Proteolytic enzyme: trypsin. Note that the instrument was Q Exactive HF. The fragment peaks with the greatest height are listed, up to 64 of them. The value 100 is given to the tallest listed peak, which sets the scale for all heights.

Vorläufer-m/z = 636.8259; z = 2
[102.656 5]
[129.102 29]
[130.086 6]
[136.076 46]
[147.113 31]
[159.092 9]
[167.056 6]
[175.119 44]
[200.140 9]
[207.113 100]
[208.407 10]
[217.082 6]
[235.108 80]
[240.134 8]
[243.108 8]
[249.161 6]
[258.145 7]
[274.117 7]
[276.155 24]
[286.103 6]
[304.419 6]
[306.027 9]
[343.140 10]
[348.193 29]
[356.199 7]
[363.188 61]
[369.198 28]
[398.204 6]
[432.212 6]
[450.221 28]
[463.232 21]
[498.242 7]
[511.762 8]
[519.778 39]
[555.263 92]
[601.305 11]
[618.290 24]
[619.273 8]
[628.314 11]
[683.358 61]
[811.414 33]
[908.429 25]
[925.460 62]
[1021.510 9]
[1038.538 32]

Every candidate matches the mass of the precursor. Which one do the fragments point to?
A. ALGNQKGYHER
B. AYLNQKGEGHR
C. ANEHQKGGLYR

B - AYLNQKGEGHR. Count the b and y ions that match: 3 for A, 13 for B and 2 for C.

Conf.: 0.99
Marked peaks:
136.076 → Imm-Y
175.119 → y1
207.113 → a2
235.108 → b2
243.108 → int. NQ
348.193 → b3
369.198 → y3
463.232 → y8++
498.242 → y4
519.778 → y9++
555.263 → y5
601.305 → y10++
628.314 → prec-NH3++
683.358 → y6
811.414 → y7
908.429 → y8-NH3
925.460 → y8
1021.510 → y9-NH3
1038.538 → y9